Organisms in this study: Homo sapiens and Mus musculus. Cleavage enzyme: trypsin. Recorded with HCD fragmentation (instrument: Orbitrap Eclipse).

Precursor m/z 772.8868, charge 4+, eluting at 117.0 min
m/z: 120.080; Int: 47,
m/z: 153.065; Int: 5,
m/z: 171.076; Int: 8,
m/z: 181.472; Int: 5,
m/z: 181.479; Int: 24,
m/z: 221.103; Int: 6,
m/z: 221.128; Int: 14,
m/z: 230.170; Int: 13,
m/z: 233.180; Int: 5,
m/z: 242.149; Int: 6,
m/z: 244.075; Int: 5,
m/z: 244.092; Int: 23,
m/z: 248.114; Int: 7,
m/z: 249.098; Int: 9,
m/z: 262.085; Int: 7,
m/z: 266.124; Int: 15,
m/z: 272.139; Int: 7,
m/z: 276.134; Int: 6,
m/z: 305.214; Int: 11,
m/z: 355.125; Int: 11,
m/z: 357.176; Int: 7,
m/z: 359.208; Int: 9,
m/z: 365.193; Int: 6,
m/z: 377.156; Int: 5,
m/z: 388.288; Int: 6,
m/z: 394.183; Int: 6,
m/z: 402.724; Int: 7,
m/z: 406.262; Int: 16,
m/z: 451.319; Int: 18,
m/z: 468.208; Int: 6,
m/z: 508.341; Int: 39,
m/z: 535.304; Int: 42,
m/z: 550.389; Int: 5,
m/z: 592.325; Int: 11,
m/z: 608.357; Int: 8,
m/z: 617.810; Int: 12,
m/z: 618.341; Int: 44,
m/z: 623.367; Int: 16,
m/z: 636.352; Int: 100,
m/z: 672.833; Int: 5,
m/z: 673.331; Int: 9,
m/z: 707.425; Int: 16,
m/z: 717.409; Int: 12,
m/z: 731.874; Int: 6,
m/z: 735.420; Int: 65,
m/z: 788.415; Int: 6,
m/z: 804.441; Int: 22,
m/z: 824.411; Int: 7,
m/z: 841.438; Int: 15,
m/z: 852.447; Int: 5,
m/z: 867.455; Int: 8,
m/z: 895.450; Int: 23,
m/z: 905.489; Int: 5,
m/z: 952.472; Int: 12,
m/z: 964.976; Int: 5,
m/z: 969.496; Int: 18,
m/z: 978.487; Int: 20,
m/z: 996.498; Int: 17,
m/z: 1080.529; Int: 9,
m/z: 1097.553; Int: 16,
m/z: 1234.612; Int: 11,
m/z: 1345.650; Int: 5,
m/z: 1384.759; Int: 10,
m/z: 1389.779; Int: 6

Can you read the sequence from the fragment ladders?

The precursor, m/z 772.8868 with charge state 4+, has neutral mass 3087.518 Da.

y-ion series, C-terminus onward, starting at 19.018 (water plus a proton):
y1 451.319: +432.301 = K(+304.21)
y2 508.341: +57.022 = G
y3 623.367: +115.026 = D
y ion 841.438: +218.071 = perhaps A + M(+15.99), or M + S (order unknown)
y ion 969.496: +128.058 = Q
y ion 1097.553: +128.057 = Q
y ion 1234.612: +137.059 = H
Step from the last y ion to MH+: 1853.91 = residues not identified by this step

The b ions, taken from the N-terminus, build up from a proton (1.007):
b1 406.262: +405.255 = T with the terminal +304.21
b2 535.304: +129.042 = E
b3 636.352: +101.048 = T
b4 735.420: +99.068 = V
b5 895.450: +160.030 = C(+57.02)
b6 996.498: +101.048 = T

b 996.498 plus y 1234.612 differs from the neutral mass plus two protons by 858.42 = residues not identified by this step

These steps get as far as (tmtpro)-TETVC(cam)T<gap 858.42>HQQ<gap 218.071>DGK(tmtpro), leaving the gaps open.

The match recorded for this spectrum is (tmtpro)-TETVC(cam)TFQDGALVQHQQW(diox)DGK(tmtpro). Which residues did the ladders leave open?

858.42: FQDGALVQ, 858.424 by calculation
218.071: W(diox), 218.069 by calculation
Peptide mass: 3087.522 Da (calculated).

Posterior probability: 90%
Interpreted peaks:
ion	m/z
y1	451.319
y2	508.341
y3	623.367
y4	841.438
y5	969.496
y6	1097.553
y7	1234.612
y7++	617.810
b1	406.262
b2	535.304
b3	636.352
b4	735.420
b5	895.450
b6	996.498
y4-NH3	824.411
y5-NH3	952.472
y6-NH3	1080.529
y8-NH3	1345.650
y8-H2O++	672.833
y8-NH3++	673.331
y14-NH3++	964.976
b3-H2O	618.341
b4-H2O	717.409
b6-H2O	978.487
a3	608.357
a4	707.425
a5	867.455
int GAL	242.149
int C(cam)T-H2O	244.075
int QD	244.092
int C(cam)T	262.085
int QH	266.124
int FQ	276.134
int DGAL	357.176
int VQH	365.193
int QHQ	394.183
immonium F	120.080
tag ion	305.214